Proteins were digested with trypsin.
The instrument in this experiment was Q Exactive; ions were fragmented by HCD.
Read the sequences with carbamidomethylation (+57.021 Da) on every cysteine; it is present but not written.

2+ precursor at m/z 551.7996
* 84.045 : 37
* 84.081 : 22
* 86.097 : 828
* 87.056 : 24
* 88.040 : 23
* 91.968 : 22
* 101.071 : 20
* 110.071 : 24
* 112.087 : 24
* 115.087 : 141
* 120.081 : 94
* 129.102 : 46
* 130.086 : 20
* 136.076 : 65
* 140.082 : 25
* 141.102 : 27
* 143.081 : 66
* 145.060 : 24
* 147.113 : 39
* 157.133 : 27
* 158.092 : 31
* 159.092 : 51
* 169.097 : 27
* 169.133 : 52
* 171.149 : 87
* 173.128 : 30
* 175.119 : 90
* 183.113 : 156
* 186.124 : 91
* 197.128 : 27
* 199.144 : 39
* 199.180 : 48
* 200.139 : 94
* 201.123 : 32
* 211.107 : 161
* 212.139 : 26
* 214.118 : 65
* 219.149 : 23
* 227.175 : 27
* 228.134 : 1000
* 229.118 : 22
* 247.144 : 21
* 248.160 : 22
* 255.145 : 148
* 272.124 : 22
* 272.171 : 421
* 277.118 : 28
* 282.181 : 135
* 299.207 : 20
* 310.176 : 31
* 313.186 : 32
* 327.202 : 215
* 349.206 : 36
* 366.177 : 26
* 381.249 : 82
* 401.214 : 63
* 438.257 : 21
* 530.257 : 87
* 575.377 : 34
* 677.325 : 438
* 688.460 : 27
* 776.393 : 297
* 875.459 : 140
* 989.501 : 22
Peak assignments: y1 +R 175.119; y2 +P 272.171; y3 +E 401.214; y4 +E 530.257; y5 +F 677.325; y6 +V 776.393; y7 +V 875.459; y8 +N 989.501; b2 +LN 228.134; b3 +V 327.202; y1-NH3 158.092; y2-NH3 255.145; b2-NH3 211.107; b3-NH3 310.176; a2 200.139; a3 299.207; internal-VV-CO 171.149; internal-NV-CO 186.124; internal-VV 199.144; internal-NV 214.118; internal-VF-CO 219.149; internal-VF 247.144; internal-FE 277.118; internal-NVV 313.186; immonium E-H2O 84.045; immonium L/I 86.097; immonium N 87.056; immonium R-NH3 112.087; immonium F 120.081
Shortlist:
1) LNVVFEEPR	firm
Modifications: none | Chemical formula: C50H79N13O15 | Cleavages seen: 8 of 8 | Residues whose order the peaks leave open: none